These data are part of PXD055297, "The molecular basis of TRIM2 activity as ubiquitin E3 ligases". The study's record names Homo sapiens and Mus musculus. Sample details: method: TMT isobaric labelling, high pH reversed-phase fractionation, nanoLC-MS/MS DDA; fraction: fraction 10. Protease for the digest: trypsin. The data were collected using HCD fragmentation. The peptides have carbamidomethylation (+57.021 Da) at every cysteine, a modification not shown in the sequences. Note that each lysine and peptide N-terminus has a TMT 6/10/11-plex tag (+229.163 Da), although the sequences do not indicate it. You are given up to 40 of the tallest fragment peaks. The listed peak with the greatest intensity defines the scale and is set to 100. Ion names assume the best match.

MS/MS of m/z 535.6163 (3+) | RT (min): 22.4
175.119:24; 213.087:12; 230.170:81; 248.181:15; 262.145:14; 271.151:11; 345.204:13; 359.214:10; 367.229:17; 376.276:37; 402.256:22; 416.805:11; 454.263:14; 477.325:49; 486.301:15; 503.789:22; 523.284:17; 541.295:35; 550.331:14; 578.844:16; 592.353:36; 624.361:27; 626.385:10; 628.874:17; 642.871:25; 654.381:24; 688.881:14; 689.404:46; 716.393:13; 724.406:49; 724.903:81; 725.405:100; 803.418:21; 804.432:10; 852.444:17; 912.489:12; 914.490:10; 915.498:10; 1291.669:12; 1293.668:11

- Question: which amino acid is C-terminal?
  K = lysine.

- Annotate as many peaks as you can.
  376.276 (y1 +K) | 477.325 (y2 +T) | 592.353 (y3 +D) | 689.404 (y4 +P) | 345.204 (y4 2+) | 804.432 (y5 +D) | 367.229 (b1 +H) | 454.263 (b2 +S) | 541.295 (b3 +S) | 271.151 (b3 2+) | 654.381 (b4 +L) | 523.284 (b3-H2O) | 262.145 (b3-H2O 2+) | 852.444 (b6-CH4SO) | 626.385 (a4) | 230.170 (tag ion)

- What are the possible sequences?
  HSSLM(ox)DPDTK
Match confidence: almost certain, 99%
Runners-up: none found

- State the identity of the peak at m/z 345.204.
  m/z 345.204 = y4 2+; the last 4 residues (PDTK), charge 2+.

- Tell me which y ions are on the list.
  y1, y2, y3, y4 and y5.